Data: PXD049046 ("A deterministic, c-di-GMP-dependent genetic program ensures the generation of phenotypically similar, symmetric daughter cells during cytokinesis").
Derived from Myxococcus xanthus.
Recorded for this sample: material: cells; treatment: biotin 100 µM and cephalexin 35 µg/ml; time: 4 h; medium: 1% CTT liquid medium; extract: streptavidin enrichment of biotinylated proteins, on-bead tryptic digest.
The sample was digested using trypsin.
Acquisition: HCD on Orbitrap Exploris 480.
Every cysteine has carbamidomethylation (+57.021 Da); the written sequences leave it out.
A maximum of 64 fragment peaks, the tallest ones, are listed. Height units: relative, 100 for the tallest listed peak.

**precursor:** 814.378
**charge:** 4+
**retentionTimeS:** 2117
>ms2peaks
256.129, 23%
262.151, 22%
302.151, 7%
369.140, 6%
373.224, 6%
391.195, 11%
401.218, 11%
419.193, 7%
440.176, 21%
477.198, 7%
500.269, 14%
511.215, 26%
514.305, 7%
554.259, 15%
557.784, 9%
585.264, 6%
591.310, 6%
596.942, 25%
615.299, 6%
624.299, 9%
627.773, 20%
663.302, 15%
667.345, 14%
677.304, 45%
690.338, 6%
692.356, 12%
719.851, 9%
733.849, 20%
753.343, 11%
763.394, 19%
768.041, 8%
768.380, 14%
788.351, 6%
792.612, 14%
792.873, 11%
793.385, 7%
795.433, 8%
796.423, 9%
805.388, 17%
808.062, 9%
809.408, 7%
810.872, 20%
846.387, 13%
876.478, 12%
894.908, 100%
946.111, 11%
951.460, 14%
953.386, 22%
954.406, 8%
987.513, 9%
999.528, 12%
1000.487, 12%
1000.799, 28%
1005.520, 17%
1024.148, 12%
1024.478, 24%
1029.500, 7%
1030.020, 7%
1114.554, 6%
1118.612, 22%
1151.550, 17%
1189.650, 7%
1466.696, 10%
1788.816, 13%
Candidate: SPAYMEHHPFGVIPAFEDDDGFKLYESR 99%
Formula: C149H208N36O45S | Share of listed intensity explained: 62% | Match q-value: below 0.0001 | Protein match: glutathione transferase (MXAN_1427, Q1DCD9) | Protein positions: 40-67 | Stretches of unproven order: S1-P2, M5-H8, P9-F10, F16-D18, G21-F22, S27-R28
Assignments: {"y15 2+": 894.908, "b12 2+": 677.304, "y15 3+": 596.942, "y26 3+ M+1": 1024.478, "b3": 256.129, "y2": 262.151, "b8": 953.386, "b11 2+": 627.773, "b13 2+": 733.849, "y13 2+": 810.872, "y20 2+": 1151.550, "y4": 554.259, "y5": 667.345, "y20 3+ M+1": 768.380, "y8 2+": 500.269, "y16 2+": 951.460, "y14 2+": 846.387, "y15": 1788.816, "y8": 999.528, "y26 3+": 1024.148, "y3": 391.195, "int(PFGV)": 401.218, "y24 3+": 946.111, "b13": 1466.696, "y9 2+": 557.784, "y20 3+": 768.041, "y6": 795.433, "y18 2+": 1029.500, "b4": 419.193, "int(PFG)": 302.151, "b8 2+": 477.198, "int(PFGVI)": 514.305, "y9": 1114.554, "y10 2+": 615.299}